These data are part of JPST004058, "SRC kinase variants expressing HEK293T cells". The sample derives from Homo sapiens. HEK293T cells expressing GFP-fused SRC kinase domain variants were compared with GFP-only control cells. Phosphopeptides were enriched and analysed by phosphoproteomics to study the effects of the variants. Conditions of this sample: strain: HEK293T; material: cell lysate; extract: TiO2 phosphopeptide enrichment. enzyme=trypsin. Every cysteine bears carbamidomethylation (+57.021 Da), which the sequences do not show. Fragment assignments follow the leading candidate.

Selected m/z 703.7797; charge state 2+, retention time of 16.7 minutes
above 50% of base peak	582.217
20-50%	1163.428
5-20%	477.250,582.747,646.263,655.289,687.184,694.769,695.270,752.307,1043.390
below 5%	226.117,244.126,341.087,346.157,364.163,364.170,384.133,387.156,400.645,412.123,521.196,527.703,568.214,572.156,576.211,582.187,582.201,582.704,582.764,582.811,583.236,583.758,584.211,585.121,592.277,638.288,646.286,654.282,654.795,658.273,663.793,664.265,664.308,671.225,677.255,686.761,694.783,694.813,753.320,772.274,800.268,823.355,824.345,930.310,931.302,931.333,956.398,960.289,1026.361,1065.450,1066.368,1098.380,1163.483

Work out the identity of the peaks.
226.117 b(2)-H2O, 244.126 b(2), 346.157 y(3)-H2O, 364.163 y(3), 477.250 y(4), 572.156 internal-PY[Phospho]AC, 582.217 y(9)^2, 584.211 b(4), 592.277 y(5), 646.263 y(10)^2, 654.795 parent-H3PO4^2, 687.184 internal-PY[Phospho]ACD, 694.769 parent-H2O^2, 695.270 parent-NH3^2, 752.307 y(6), 800.268 internal-PY[Phospho]ACDI, 930.310 b(7), 1026.361 b(8)-NH3, 1043.390 b(8), 1066.368 y(8), 1163.428 y(9)

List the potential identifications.
  DKPY[Phospho]ACDICGK (prob. 0.99)

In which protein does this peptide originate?
Zinc finger protein ubi-d4 (DPF2, Q92785), residues 206 to 216.

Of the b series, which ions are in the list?
b2, b4, b7 and b8.

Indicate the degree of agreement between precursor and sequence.
The mass error is +2.9 ppm, as the calculated m/z is 703.7776.

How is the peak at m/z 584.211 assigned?
m/z 584.211 is identified as b(4), representing the first 4 residues (DKPY), charge 1+.